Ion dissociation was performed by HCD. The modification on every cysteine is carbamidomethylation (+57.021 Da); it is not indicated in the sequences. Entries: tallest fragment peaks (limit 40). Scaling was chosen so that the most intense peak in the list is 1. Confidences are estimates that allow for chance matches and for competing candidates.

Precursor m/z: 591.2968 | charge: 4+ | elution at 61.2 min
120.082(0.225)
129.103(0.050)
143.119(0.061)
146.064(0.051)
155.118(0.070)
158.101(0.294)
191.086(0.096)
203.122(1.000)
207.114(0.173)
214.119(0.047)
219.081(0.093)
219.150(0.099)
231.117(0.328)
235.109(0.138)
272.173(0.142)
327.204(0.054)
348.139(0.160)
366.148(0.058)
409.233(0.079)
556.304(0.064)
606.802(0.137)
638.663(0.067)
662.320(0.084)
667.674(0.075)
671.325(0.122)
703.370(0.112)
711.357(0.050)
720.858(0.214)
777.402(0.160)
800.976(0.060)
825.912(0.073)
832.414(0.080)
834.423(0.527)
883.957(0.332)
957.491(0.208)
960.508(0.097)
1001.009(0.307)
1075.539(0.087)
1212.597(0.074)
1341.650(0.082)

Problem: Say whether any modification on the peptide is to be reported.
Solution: None.

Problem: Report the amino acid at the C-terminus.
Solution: Residue: arginine (R).

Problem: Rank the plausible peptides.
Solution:
1. MVMSFVNLVEHDKEFFHPR	99%

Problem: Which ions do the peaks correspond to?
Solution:
120.08 → imm(F)
191.09 → MS-28 internal
203.12 → a2
207.11 → SF-28 internal
214.12 → VN internal
219.08 → MS internal
231.12 → b2
235.11 → SF internal
272.17 → y2
327.20 → VNL internal
348.14 → MSF-18 internal
366.15 → MSF internal
409.23 → y3
556.30 → y4
606.80 → y9^2+
638.66 → y15^3+
662.32 → y10-18^2+
667.67 → y16^3+
671.33 → y10^2+
703.37 → y5
711.36 → y17^3+
720.86 → y11^2+
777.40 → y12^2+
825.91 → y13-17^2+
832.41 → y6
834.42 → y13^2+
883.96 → y14^2+
957.49 → y15^2+
960.51 → y7
1001.01 → y16^2+
1075.54 → y8
1212.60 → y9
1341.65 → y10

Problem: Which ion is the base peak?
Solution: The identity of the m/z 203.122 peak is a2: the first 2 residues (MV), charge 1+, minus CO.

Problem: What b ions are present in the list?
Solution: b2.

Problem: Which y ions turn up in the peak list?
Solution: y2, y3, y4, y5, y6, y7, y8, y9, y10, y11, y12, y13, y14, y15, y16 and y17.